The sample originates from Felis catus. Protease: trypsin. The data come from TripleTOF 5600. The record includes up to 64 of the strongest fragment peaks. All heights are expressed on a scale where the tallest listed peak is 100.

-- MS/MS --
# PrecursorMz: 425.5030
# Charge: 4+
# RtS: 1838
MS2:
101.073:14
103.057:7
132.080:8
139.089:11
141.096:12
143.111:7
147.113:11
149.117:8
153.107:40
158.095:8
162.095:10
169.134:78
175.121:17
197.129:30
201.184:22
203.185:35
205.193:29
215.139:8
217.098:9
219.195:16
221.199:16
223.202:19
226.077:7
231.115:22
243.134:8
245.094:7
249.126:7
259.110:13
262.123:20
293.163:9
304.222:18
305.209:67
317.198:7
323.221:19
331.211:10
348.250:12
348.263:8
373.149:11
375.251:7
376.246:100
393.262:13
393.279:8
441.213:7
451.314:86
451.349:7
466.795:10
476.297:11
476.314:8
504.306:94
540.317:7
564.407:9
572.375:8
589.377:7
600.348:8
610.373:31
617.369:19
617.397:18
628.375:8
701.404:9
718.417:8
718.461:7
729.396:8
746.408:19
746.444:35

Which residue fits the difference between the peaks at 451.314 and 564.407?
Observed difference: 113.093. Matching residue: leucine or isoleucine (L/I). Residue mass: 113.084.

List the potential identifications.
- [+304.2054]-AQLEFNQIK[+304.2054] (confidence 98%)

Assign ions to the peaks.
a1: 348.250
b1: 376.246
y1: 451.314
a2: 476.314
b2: 504.306
y2: 564.407
b3: 617.397
b4-NH3: 729.396
b4: 746.444

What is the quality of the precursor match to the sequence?
The expected m/z is 425.5054, making the error -5.7 ppm.